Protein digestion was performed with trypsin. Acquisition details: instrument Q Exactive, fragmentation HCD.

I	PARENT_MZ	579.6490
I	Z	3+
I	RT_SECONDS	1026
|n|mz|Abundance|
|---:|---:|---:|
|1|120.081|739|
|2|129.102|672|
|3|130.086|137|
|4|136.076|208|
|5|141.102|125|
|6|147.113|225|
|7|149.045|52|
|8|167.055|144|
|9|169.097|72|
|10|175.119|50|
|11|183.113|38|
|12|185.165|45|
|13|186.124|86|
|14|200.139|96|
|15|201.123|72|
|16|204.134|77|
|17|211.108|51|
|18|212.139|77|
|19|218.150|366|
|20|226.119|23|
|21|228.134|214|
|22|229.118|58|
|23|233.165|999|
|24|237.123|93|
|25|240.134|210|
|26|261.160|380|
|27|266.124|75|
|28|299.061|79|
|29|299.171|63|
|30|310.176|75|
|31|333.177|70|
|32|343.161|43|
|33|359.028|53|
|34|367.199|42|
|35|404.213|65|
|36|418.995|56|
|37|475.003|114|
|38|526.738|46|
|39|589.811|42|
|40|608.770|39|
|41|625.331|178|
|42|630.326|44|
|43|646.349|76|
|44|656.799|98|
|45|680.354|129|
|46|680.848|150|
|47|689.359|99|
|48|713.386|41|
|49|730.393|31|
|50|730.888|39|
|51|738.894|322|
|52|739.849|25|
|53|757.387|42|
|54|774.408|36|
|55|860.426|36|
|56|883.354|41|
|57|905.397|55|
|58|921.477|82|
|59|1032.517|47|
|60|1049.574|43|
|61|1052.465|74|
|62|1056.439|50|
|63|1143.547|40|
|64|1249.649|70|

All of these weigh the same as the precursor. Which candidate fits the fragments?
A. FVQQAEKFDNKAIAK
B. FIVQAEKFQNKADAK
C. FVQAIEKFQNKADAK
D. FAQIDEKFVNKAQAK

B, which is FIVQAEKFQNKADAK.

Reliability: 0.99
Assignments:
a2 233.165
F immonium 120.081
y1-H2O 129.102
b2 261.160
y2 218.150
y13^2 738.894
y1 147.113
internal VQ 228.134
y11^2 625.331
y12-NH3^2 680.848
y1-NH3 130.086
y12-H2O^2 680.354
y12^2 689.359
y2-H2O 200.139
y8 921.477
y6 646.349
y2-NH3 201.123
y11 1249.649
y3 333.177
y4 404.213
internal VQA 299.171
y9 1049.574
y10^2 589.811
y7-NH3 757.387
y7 774.408